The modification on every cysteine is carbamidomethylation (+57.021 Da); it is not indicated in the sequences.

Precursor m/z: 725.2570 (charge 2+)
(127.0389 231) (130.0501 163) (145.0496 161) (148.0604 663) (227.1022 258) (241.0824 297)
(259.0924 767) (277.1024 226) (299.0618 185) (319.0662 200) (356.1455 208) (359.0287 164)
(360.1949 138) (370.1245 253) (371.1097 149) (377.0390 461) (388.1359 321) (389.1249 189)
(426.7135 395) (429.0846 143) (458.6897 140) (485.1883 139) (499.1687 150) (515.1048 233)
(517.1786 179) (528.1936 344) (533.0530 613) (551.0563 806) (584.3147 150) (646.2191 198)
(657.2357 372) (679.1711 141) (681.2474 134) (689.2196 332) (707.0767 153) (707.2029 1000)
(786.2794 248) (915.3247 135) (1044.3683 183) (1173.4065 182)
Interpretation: GDPEEEEEEEEE 90%; PDAEDEEEEEEE 10%
PTMs: none
Theoretical neutral mass: 1448.4951 Da
Precursor mass error: +3.0 ppm
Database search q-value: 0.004
Precursor neutral mass: 1448.499 Da
Order not fixed by the main ion series: G1-E5
Annotation for the first candidate:
m/z 130.0501: y1-H2O
m/z 148.0604: y1
m/z 259.0924: y2-H2O
m/z 277.1024: y2
m/z 356.1455: int(PEE)
m/z 388.1359: y3-H2O
m/z 485.1883: int(PEEE)
m/z 517.1786: y4-H2O
m/z 528.1936: b5
m/z 646.2191: y5-H2O
m/z 657.2357: b6
m/z 786.2794: b7
m/z 915.3247: b8
m/z 1044.3683: b9
m/z 1173.4065: b10

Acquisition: The sample was sourced from Homo sapiens. Sample conditions: strain: A375; material: melanoma cells; extract: MHC class I immunopeptides (mild acid elution); method: Orbitrap Astral, data dependent acquisition. Undigested sample; no protease applied. The peptide ions were fragmented by HCD.